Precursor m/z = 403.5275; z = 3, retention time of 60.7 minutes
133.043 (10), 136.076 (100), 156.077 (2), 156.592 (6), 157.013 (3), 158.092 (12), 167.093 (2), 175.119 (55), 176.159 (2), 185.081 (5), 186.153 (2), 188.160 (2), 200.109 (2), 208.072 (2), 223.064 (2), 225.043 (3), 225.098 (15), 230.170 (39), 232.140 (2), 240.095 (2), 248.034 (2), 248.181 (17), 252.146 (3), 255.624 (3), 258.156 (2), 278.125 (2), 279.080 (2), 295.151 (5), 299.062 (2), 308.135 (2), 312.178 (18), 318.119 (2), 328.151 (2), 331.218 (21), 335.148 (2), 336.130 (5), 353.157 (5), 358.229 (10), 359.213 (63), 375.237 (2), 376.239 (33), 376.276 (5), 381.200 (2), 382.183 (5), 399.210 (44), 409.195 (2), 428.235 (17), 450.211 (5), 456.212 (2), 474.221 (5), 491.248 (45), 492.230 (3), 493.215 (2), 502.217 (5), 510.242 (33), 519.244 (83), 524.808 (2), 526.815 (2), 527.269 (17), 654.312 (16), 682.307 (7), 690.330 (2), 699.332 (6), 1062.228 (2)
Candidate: [TMT6plex]-EC[Carbamidomethyl]YQSHR (0.99)
PTMs: a TMT 6/10/11-plex tag on the N-terminus and carbamidomethylation on C2
Explained intensity: 78%
Bond coverage: 6 of 6
Taxon: Homo sapiens
Observed mass: 1207.561 Da
Peak identities: immonium Y 136.076 | b2 519.244 | b1 359.213 | y1 175.119 | a2 491.248 | y3 399.210 | cleaved tag 230.170 | y4-NH3 510.242 | a1 331.218 | y2 312.178 | y4 527.269 | a3 654.312 | SH internal 225.098 | y1-NH3 158.092 | immonium C(cam) 133.043 | b3 682.307 | y2^2 156.592 | QSH internal 353.157 | y3-NH3 382.183 | y2-NH3 295.151 | y4-NH3^2 255.624 | y5 690.330 | QSH-H2O internal 335.148 | y3-H2O 381.200 | y3^2 200.109

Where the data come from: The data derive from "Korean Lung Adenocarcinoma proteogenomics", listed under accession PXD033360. In terms of species, the sample is from Homo sapiens. The sample: material: lung tissue; clinical group: never-smoker lung adenocarcinoma without EGFR or ALK alteration; extract: tryptic peptides, high-pH reversed-phase fraction, global proteome; fraction: 12. Peptides were generated by digestion with trypsin. Fragment spectra were generated by HCD and measured on Q Exactive.